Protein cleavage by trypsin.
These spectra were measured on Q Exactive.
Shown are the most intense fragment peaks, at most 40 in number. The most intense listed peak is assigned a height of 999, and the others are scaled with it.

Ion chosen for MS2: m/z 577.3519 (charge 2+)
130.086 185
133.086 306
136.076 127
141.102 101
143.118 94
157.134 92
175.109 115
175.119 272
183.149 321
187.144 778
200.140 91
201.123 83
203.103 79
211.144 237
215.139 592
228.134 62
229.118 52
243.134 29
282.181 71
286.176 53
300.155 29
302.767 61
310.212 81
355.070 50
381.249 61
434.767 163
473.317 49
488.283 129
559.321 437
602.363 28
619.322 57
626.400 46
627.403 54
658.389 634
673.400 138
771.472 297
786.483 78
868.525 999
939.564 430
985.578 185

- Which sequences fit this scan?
  TLAPLVAALER, probability 0.99

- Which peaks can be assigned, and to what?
  868.525 (y8), 187.144 (a2), 658.389 (y6), 215.139 (b2), 559.321 (y5), 939.564 (y9), 183.149 (int(PL-28)), 771.472 (y7), 175.119 (y1), 211.144 (int(PL)), 434.767 (y8^2+), 488.283 (y4), 310.212 (int(PLV)), 282.181 (int(LAP)), 381.249 (int(APLV)), 286.176 (b3), 243.134 (int(LE))

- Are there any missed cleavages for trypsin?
  No missed cleavages.

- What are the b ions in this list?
  b2 and b3.

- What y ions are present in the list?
  y1, y4, y5, y6, y7, y8 and y9.

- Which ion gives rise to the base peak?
  The peak at m/z 868.525 belongs to y8, i.e. the last 8 residues (PLVAALER), charge 1+.